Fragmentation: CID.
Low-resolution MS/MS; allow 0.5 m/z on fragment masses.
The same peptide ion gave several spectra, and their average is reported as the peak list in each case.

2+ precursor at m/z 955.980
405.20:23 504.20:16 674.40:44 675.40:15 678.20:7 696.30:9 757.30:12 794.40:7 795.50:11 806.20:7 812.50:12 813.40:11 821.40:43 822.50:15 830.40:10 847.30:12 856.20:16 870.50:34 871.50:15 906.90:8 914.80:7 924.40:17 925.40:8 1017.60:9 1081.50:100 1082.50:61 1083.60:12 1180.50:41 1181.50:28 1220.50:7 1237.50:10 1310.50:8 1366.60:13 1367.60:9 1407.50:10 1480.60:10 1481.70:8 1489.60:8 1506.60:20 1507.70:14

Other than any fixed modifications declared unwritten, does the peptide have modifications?
Yes. Reportable: oxidation on M11.

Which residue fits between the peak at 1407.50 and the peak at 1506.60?
Between the peaks lies a gap of 99.10, matching valine (V), for which the residue mass is 99.07.

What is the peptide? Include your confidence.
VTTENGEVFLM(+15.99)GLVTER (confidence 99%)

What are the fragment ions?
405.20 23 y3
504.20 16 y4
674.40 44 y6
675.40 15 y6 13C
678.20 7 none
696.30 9 none
757.30 12 none
794.40 7 none
795.50 11 none
806.20 7 none
812.50 12 b8-H2O
813.40 11 none
821.40 43 y7
822.50 15 y7 13C
830.40 10 b8
847.30 12 none
856.20 16 y15++
870.50 34 none
871.50 15 none
906.90 8 y16++
914.80 7 none
924.40 17 none
925.40 8 none
1017.60 9 none
1081.50 100 y9
1082.50 61 y9 13C
1083.60 12 none
1180.50 41 y10
1181.50 28 y10 13C
1220.50 7 b11-NH3
1237.50 10 b11
1310.50 8 none
1366.60 13 y12
1367.60 9 y12 13C
1407.50 10 b13
1480.60 10 y13
1481.70 8 y13 13C
1489.60 8 b14-NH3
1506.60 20 b14
1507.70 14 b14 13C

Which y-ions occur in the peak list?
y3, y4, y6, y7, y9, y10, y12, y13, y15 and y16.

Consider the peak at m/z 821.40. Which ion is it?
The peak at m/z 821.40 comes from y7, that is, the last 7 residues (MGLVTER), charge 1+.